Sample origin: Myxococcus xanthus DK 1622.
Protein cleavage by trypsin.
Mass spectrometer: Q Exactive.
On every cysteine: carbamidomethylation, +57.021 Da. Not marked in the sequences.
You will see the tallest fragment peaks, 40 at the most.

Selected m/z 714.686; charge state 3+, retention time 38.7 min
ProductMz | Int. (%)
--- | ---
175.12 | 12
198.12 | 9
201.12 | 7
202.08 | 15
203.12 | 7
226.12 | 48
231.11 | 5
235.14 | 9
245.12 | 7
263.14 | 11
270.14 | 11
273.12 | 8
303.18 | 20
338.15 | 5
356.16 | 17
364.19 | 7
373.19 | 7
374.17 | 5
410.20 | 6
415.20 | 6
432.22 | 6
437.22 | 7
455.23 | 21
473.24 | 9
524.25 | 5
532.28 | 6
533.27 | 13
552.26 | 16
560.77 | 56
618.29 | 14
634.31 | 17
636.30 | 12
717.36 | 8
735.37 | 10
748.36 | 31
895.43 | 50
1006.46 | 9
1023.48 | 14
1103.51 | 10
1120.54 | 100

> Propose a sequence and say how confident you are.
SGGATVYVTSVPQFNTTEQR
How sure: 99%
Competing matches: none in contention

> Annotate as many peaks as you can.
[(175.12, "y1"), (198.12, "int PQ-28"), (201.12, "int TV"), (202.08, "b3"), (226.12, "int PQ"), (235.14, "int VY-28"), (245.12, "a4"), (263.14, "int VY"), (273.12, "b4"), (303.18, "y2"), (356.16, "b5-18"), (364.19, "int TVY"), (373.19, "int PQF"), (374.17, "b5"), (415.20, "y3-17"), (432.22, "y3"), (455.23, "b6-18"), (473.24, "b6"), (533.27, "y4"), (552.26, "y9-17(2+)"), (560.77, "y9(2+)"), (618.29, "b7-18"), (634.31, "y5"), (636.30, "b7"), (717.36, "b8-18"), (735.37, "b8"), (748.36, "y6"), (895.43, "y7"), (1006.46, "y8-17"), (1023.48, "y8"), (1103.51, "y9-17"), (1120.54, "y9")]

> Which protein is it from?
Lactonizing lipase (MXAN_5522, Q1D108), residues 73 to 92.

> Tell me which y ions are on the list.
y1, y2, y3, y4, y5, y6, y7, y8 and y9.

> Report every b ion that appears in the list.
b3, b4, b5, b6, b7 and b8.

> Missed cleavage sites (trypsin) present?
No site was missed.